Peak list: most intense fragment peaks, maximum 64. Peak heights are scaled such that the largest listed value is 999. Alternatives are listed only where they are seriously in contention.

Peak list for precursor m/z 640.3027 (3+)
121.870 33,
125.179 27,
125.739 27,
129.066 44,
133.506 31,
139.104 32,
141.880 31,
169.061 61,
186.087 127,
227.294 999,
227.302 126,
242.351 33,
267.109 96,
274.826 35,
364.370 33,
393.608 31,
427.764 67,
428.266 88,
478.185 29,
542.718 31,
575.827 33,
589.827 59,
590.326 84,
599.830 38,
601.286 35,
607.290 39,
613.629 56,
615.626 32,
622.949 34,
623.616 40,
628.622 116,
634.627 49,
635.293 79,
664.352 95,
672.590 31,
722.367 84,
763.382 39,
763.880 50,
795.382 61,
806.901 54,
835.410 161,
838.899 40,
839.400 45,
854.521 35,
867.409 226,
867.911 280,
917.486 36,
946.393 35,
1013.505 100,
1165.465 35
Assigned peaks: {"y7+": 854.521, "y7++": 427.764, "y11++": 599.830, "y12++": 664.352, "y14++": 795.382, "y15++": 838.899, "y16++": 867.409, "b2+": 186.087, "y14-CH4SO++": 763.382, "y15-CH4SO++": 806.901, "y16-CH4SO++": 835.410, "b2-NH3+": 169.061, "precursor-NH3+++": 634.627, "y14-CH4SO++ isotope": 763.880, "y15++ isotope": 839.400, "y16++ isotope": 867.911}
Possible identities: {"GQGSM[Oxidation]DEGTADERAPLIR": 0.90}
Chemical formula: C76H127N25O31S; Monoisotopic mass: 1917.8851 Da; Matched intensity: 35%; Species: Homo sapiens; Order not shown by the fragments: G1-Q2, M5-D6, G8-D11, E12-R18

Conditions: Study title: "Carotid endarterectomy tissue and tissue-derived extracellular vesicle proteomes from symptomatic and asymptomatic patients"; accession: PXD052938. The material is from Homo sapiens. Peptides were produced with trypsin as the protease. Fragmentation by HCD; spectra measured on Orbitrap Exploris 480.